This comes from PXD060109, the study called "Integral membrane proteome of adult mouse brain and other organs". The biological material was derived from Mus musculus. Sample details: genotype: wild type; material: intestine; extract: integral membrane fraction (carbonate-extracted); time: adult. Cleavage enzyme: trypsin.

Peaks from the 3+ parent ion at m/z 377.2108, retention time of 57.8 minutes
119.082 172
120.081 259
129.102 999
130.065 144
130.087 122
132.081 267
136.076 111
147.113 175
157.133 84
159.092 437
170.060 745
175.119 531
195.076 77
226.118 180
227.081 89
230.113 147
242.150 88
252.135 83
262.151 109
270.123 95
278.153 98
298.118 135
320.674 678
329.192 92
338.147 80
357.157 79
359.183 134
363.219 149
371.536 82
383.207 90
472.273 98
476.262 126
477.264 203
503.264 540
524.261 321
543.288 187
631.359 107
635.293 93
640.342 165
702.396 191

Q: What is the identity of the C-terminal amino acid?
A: The residue is lysine (K).

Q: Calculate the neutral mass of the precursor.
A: 1128.611 Da, obtained as 3 × (m/z − 1.00728).

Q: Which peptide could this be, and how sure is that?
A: WGAIAKPQMK, 99%

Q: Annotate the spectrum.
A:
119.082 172 unassigned
120.081 259 unassigned
129.102 999 y1-H2O
130.065 144 unassigned
130.087 122 y1-NH3
132.081 267 unassigned
136.076 111 unassigned
147.113 175 y1
157.133 84 unassigned
159.092 437 Imm-W
170.060 745 unassigned
175.119 531 unassigned
195.076 77 unassigned
226.118 180 unassigned
227.081 89 unassigned
230.113 147 unassigned
242.150 88 internal-GAI
252.135 83 y4^2
262.151 109 unassigned
270.123 95 unassigned
278.153 98 y2
298.118 135 unassigned
320.674 678 unassigned
329.192 92 unassigned
338.147 80 unassigned
357.157 79 internal-PQM
359.183 134 unassigned
363.219 149 unassigned
371.536 82 precursor-NH3^3
383.207 90 unassigned
472.273 98 y9^2
476.262 126 unassigned
477.264 203 unassigned
503.264 540 y4
524.261 321 unassigned
543.288 187 unassigned
631.359 107 y5
635.293 93 unassigned
640.342 165 unassigned
702.396 191 y6

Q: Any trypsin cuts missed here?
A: None were missed.

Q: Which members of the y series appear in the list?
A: y1, y2, y4, y5, y6 and y9.